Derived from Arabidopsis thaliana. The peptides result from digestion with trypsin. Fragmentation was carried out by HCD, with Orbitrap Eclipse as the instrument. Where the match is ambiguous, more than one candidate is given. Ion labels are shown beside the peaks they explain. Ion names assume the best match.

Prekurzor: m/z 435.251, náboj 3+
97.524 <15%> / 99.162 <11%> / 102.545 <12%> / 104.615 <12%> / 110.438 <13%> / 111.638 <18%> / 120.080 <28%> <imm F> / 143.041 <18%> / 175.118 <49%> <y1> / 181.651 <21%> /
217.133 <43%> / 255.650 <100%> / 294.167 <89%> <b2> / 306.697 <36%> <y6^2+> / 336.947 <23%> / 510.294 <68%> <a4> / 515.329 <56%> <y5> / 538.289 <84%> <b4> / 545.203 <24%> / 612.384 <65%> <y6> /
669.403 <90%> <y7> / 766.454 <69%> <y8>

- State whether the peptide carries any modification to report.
  No, none.

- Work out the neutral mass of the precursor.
  Neutral mass: 1302.731 Da; formula: (m/z − 1.00728) × 3.

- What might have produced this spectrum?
  RHPFPGPGLAVR
ID confidence: confident

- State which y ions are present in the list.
  y1, y5, y6, y7 and y8.

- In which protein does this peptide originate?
  GMP synthase [glutamine-hydrolyzing] (At1g63660, Q9CAD1), residues 408 to 419 (not unique: other genes encoding it, 3).

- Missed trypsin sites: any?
  The number of missed sites is 1: after R1.